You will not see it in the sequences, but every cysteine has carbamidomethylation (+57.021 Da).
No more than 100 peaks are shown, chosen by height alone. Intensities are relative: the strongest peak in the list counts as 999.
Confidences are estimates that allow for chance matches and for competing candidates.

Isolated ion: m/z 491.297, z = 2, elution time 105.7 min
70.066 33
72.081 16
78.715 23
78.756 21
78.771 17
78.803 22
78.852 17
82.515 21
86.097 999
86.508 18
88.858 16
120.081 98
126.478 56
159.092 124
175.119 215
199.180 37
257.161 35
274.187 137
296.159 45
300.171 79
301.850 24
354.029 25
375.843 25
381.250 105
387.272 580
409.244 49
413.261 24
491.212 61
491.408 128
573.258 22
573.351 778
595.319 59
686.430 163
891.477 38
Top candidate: TPPLELRR - weak
Marked peaks: 175.119 (y1), 573.351 (y4), 686.430 (y5), 296.159 (b3), 409.244 (b4), 381.250 (a4), 70.066 (P immonium), 86.097 (L/I immonium)

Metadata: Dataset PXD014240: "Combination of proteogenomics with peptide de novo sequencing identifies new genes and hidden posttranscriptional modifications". Sample organism: Sordaria macrospora. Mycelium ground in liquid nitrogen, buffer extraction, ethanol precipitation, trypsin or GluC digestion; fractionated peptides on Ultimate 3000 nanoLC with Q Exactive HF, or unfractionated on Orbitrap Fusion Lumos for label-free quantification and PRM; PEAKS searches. Experimental condition: strain: R19027 (wild type); genotype: wild type; genome: PRJNA391581; material: mycelium; time: 7 days; medium: BMM liquid medium; method: trypsin digestion, pH 8. Proteolysis: trypsin.